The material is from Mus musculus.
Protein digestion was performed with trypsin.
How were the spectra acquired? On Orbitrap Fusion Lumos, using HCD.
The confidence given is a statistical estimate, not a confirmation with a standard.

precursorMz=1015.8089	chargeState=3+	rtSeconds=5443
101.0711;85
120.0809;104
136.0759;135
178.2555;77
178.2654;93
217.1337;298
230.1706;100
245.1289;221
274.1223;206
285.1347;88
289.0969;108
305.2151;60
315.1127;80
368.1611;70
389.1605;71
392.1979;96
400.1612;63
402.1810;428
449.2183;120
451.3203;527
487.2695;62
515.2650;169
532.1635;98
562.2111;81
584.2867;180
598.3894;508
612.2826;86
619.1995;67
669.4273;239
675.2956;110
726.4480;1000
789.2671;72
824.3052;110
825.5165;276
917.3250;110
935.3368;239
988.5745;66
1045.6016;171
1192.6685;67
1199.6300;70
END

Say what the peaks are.
726.45	y4
451.32	y1
598.39	y2
402.18	b3
217.13	PF-CO internal
825.52	y5
669.43	y3
245.13	PF internal
274.12	b2
1045.60	y7
515.27	b4
136.08	Y immonium
449.22	PFFG internal
675.30	b5
289.10	C[Carbamidomethyl]Q internal
120.08	F immonium
532.16	PGC[Carbamidomethyl]GC[Carbamidomethyl] internal
392.20	PFF internal
612.28	PFFGY internal
101.07	Q immonium
562.21	C[Carbamidomethyl]QLC[Carbamidomethyl] internal
315.11	C[Carbamidomethyl]PG internal
368.16	FGY internal
619.20	PGC[Carbamidomethyl]GC[Carbamidomethyl]S internal
1192.67	y8
988.57	y6
487.27	a4
305.22	tag ion

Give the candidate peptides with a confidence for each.
#1 LC[Carbamidomethyl]QLC[Carbamidomethyl]PGC[Carbamidomethyl]GC[Carbamidomethyl]SSTQPFFGYVGAFK[TMTpro] - 99%

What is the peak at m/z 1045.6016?
At m/z 1045.6016 the ion is y7, which denotes the last 7 residues (GYVGAFK), charge 1+.

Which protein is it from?
Serotransferrin (Tf, Q921I1), residues 189 to 212 (shared; other genes: 1).